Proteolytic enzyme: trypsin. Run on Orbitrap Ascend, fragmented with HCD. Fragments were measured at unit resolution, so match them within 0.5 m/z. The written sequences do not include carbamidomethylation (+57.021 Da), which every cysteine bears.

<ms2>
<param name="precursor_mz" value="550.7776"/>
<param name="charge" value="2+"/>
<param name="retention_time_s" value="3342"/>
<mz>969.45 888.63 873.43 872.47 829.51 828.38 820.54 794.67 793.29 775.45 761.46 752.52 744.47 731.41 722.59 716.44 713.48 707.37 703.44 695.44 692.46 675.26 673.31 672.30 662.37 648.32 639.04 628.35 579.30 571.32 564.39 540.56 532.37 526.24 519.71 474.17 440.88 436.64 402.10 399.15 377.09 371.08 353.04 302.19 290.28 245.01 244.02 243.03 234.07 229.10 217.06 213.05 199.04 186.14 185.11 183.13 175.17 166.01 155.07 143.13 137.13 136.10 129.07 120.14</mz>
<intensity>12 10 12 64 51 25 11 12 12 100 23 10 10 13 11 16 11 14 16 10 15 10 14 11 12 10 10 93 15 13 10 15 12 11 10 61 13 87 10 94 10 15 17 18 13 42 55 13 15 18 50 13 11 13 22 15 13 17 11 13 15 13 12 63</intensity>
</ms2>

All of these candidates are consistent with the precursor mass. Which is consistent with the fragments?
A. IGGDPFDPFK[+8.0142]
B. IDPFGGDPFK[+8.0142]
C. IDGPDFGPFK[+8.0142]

B, i.e. IDPFGGDPFK[+8.0142].

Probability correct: 99%
Fragment annotation: 775.45 (y7), 399.15 (y3), 628.35 (y6), 436.64 (y8²⁺), 872.47 (y8), 120.14 (Imm-F), 229.10 (b2), 302.19 (y2), 137.13 (y1-H2O), 571.32 (y5), 873.43 (y8 isotope), 969.45 (y9-H2O), 155.07 (y1)